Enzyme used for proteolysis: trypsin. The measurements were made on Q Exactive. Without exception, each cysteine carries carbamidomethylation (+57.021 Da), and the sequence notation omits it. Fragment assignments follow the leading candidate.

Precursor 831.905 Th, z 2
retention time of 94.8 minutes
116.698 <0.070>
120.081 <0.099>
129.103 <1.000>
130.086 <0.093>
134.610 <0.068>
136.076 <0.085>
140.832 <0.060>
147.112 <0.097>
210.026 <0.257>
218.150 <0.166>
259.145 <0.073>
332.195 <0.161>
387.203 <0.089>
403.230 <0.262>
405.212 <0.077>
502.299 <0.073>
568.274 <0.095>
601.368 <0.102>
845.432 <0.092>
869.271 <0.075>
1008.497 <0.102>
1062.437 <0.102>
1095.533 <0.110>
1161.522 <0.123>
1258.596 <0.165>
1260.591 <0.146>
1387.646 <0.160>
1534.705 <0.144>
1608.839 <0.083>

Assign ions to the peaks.
120.081 -> imm F | 129.103 -> y1-H2O | 130.086 -> y1-NH3 | 136.076 -> imm Y | 147.112 -> y1 | 218.150 -> y2 | 259.145 -> b2-NH3 | 332.195 -> y3 | 387.203 -> b3-H2O | 403.230 -> y4 | 405.212 -> b3 | 502.299 -> y5 | 568.274 -> b4 | 601.368 -> y6 | 845.432 -> y8 | 1008.497 -> y9 | 1062.437 -> b8 | 1095.533 -> y10 | 1161.522 -> b9 | 1258.596 -> y11 | 1260.591 -> b10 | 1387.646 -> y12 | 1534.705 -> y13

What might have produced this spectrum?
KFEYSYEDVVANAK
Match confidence: 0.99

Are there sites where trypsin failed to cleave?
n = 1; after K1.

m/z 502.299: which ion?
The signal at m/z 502.299 corresponds to y5, namely the last 5 residues (VANAK), charge 1+.

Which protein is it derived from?
Uncharacterized protein (LtaPh_3307201, A0A640KRR6, Leishmania tarentolae), residues 135 to 148.

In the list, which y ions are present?
y1, y2, y3, y4, y5, y6, y8, y9, y10, y11, y12 and y13.